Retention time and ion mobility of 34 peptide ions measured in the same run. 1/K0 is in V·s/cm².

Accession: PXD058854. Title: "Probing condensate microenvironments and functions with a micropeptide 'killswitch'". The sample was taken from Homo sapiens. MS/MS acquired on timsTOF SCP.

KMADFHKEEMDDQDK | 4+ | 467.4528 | 14.1 min | 0.781
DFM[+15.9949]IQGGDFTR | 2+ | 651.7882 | 33.7 min | 0.927
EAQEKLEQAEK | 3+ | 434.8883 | 11.7 min | 0.727
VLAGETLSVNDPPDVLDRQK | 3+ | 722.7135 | 37.3 min | 0.920
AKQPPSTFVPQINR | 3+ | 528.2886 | 28.5 min | 0.804
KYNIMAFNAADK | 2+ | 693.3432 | 30.1 min | 0.968
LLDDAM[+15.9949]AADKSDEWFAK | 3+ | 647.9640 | 35.6 min | 0.924
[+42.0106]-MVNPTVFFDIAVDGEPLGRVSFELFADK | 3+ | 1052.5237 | 64.8 min | 1.105
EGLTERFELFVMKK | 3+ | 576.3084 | 43.5 min | 0.830
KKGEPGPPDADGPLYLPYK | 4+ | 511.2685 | 33.2 min | 0.832
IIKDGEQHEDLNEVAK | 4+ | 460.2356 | 17.2 min | 0.814
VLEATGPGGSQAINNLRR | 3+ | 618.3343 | 26.5 min | 0.929
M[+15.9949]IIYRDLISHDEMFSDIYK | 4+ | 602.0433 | 44.7 min | 0.821
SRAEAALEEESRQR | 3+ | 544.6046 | 14.4 min | 0.855
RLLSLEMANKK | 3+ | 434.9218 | 24.1 min | 0.756
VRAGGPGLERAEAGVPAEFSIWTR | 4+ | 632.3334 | 42.6 min | 0.950
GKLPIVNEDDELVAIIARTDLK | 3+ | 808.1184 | 53.4 min | 1.056
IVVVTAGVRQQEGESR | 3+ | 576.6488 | 21.8 min | 0.868
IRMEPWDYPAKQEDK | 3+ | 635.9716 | 28.0 min | 0.900
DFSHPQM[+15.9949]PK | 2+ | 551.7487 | 21.8 min | 0.891
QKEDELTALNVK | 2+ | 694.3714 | 25.8 min | 0.987
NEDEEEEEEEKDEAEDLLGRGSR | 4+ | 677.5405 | 31.1 min | 0.931
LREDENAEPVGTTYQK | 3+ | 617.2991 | 16.9 min | 0.814
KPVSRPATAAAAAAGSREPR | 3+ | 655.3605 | 13.0 min | 0.956
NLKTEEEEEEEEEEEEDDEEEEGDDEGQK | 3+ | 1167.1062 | 20.0 min | 1.055
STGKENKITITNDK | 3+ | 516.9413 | 12.4 min | 0.801
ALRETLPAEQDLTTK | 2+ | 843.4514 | 27.9 min | 1.088
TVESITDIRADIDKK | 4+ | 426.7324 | 30.6 min | 0.720
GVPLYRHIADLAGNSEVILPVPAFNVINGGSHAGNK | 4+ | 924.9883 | 54.4 min | 1.143
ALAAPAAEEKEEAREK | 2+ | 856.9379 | 13.9 min | 1.174
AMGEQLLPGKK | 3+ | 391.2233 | 23.0 min | 0.695
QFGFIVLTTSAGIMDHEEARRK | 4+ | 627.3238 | 45.2 min | 0.891
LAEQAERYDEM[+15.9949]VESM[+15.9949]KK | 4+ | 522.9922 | 30.1 min | 0.778
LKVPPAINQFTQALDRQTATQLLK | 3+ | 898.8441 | 52.3 min | 1.011